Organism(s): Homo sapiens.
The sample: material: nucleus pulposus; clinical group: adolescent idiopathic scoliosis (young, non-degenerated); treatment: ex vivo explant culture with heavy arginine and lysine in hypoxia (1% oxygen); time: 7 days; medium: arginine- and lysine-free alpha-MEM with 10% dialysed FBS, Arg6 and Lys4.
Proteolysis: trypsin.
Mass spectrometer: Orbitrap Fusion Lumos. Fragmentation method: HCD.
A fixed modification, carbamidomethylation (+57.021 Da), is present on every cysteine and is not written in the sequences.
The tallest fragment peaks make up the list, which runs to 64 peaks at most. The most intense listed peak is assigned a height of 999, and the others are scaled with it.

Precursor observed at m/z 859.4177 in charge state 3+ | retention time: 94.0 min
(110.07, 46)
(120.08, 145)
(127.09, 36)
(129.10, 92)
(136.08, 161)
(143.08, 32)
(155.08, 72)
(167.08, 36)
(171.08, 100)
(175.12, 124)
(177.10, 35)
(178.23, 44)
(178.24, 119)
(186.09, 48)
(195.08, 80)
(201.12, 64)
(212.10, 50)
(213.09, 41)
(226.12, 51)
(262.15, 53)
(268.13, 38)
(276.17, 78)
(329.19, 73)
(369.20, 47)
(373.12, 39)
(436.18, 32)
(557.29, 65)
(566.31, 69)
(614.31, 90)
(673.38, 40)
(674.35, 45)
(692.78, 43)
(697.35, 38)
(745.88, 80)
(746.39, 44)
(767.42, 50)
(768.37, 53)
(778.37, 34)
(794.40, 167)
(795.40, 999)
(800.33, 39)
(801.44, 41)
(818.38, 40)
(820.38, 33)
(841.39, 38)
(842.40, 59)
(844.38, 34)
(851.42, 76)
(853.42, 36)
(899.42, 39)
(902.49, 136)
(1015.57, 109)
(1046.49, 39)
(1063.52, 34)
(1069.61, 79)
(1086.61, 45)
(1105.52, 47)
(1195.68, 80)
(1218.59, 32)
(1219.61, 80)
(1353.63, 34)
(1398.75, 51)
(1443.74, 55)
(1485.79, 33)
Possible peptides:
  GSQFAYGDHQSPNTAITQMTFLR(+6) - 90%
PTMs: a heavy SILAC label on R23 | Backbone bonds with an ion: 7 of 22 | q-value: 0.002 | Protein match: Collagen alpha-2(V) chain (COL5A2, P05997) | Protein's organism: Homo sapiens
Explained peaks: {"imm(Y)": 136.08, "imm(F)": 120.08, "y7+": 902.49, "y8+": 1015.57, "y12+": 1398.75, "imm(H)": 110.07, "y9+": 1086.61, "y6+": 801.44, "y5+": 673.38, "y13+": 1485.79}